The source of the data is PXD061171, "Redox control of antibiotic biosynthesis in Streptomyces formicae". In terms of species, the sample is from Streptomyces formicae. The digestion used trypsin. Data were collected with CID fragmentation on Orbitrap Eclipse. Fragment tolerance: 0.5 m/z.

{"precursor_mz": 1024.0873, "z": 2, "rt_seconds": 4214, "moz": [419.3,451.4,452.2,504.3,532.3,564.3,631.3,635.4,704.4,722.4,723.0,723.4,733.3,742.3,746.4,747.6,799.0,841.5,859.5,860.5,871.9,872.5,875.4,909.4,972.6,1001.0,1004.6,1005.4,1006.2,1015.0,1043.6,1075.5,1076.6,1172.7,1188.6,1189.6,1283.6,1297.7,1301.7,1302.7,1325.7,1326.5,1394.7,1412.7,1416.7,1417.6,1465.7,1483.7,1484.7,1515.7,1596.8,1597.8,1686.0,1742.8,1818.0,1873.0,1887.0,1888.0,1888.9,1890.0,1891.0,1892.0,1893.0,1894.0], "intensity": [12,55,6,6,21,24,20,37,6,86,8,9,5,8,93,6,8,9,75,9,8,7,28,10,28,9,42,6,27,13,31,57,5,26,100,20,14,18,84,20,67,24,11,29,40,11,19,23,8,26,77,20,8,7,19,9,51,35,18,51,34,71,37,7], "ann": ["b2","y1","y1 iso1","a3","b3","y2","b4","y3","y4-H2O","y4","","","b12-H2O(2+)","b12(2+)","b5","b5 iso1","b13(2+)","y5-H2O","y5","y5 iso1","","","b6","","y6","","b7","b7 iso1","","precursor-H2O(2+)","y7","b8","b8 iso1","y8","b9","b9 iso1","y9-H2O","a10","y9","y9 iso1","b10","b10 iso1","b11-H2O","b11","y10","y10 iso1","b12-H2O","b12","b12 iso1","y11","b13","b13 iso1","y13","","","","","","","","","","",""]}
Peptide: (+304.21)-GGIVDEEALHSALK(+304.21) [confident, 99%]
Modified residues: a TMTpro tag on the N-terminus and a TMTpro tag on K14 | Formula: C78[13C]14H153N19[15N]4O28 | Monoisotopic mass: 2046.1607 Da | Share of listed intensity explained: 76% | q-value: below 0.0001 | From protein: D-3-phosphoglycerate dehydrogenase (KY5_5674, A0A291QGG2) | Residues: 238-251 | Precursor neutral mass: 2046.160 Da | Stretches of unproven order: none